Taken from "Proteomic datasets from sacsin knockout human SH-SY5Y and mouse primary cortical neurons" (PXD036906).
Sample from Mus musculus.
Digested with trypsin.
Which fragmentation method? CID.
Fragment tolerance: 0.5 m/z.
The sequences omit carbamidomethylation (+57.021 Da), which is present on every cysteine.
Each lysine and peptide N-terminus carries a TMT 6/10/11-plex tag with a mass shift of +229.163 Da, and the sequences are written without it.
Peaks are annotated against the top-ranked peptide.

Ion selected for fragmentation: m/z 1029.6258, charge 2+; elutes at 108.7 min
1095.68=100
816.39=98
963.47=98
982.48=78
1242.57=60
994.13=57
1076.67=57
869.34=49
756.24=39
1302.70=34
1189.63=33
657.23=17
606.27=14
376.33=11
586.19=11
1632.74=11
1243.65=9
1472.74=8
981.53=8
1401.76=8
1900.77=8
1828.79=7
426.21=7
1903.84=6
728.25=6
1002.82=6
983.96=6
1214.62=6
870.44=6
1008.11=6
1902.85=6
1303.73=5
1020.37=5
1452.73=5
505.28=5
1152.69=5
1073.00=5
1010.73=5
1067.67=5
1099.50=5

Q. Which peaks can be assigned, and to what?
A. {"b8": 1095.68, "y5": 816.39, "y6": 963.47, "b7": 982.48, "b9": 1242.57, "y7": 1076.67, "b6": 869.34, "b5": 756.24, "y9": 1302.70, "y8": 1189.63, "b4": 657.23, "y3": 606.27, "y1": 376.33, "b3": 586.19, "y12": 1632.74, "b9 M+1": 1243.65, "y11": 1472.74, "y10": 1401.76, "b2": 426.21, "a5": 728.25, "a9": 1214.62, "b6 M+1": 870.44, "y9 M+1": 1303.73, "precursor-H2O²⁺": 1020.37, "b11": 1452.73, "y2": 505.28, "a8": 1067.67}

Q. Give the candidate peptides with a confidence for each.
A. {"PVCAVLLLFPITEK": "very high"}

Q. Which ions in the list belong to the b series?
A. b2, b3, b4, b5, b6, b7, b8, b9 and b11.

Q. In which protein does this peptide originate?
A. Ubiquitin carboxyl-terminal hydrolase isozyme L3 (Uchl3, Q9JKB1), residues 48 to 61; number of other genes with the same peptide: 1.